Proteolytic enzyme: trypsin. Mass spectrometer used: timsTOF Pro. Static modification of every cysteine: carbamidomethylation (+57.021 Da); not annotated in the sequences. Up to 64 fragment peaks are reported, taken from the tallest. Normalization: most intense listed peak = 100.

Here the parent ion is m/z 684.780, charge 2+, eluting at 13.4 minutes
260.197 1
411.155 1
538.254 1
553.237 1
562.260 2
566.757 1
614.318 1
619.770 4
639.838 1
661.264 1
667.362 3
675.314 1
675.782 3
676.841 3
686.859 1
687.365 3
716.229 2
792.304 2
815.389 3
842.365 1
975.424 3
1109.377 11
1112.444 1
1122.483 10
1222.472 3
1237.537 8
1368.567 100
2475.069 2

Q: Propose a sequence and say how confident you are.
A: MDFCEHSSDLK
Conf.: secure, 99%

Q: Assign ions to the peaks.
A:
mz,ion
260.197,y2
815.389,y7
975.424,y8
1122.483,y9
1237.537,y10
1109.377,b9
1222.472,b10
553.237,y9-NH3^2+
675.782,p-H2O^2+
1368.567,p